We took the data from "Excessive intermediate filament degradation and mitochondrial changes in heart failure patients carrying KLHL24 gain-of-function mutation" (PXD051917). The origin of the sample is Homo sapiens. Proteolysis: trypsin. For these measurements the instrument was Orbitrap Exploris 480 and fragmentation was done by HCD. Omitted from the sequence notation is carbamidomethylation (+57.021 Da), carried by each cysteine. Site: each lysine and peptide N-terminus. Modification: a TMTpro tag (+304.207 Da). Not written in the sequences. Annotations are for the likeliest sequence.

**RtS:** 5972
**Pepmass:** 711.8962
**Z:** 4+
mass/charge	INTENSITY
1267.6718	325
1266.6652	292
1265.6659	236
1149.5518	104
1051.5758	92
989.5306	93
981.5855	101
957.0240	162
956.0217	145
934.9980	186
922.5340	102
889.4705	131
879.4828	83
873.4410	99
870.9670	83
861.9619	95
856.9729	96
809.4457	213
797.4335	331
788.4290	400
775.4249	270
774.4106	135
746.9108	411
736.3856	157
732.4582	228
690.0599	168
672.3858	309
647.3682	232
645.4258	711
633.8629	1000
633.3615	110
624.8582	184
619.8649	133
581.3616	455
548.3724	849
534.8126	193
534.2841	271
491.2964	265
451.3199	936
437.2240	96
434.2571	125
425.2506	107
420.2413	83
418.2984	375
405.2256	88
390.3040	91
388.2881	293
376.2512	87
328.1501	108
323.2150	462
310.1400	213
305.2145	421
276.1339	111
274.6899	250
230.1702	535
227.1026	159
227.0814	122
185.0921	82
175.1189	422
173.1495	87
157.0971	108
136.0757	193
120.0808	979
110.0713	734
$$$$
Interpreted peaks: 633.86: b6²⁺; 120.08: immonium F; 451.32: y1; 548.37: y2; 645.43: y3; 323.22: y3²⁺; 305.21: tag ion; 746.91: b8²⁺; 788.43: b9-H2O²⁺; 797.43: b9²⁺; 491.30: b3²⁺; 274.69: y2²⁺; 732.46: y4; 310.14: internal-TPE-H2O; 534.81: b4²⁺; 935.00: b11²⁺; 624.86: b6-H2O²⁺; 227.10: internal-PE; 434.26: b1; 276.13: internal-FQ; 328.15: internal-TPE; 157.10: internal-SP-CO; 981.59: b3; 861.96: b10-H2O²⁺; 870.97: b10²⁺; 185.09: internal-SP
Candidate sequences:
  EKDSPTPETFQMLSPPK: very strong, 99%
PTMs: only the fixed ones; Formula: C109[13C]21H209N23[15N]6O38S; Calculated monoisotopic mass: 2843.5561 Da; Precursor error: -0.1 ppm; Explained intensity: 54%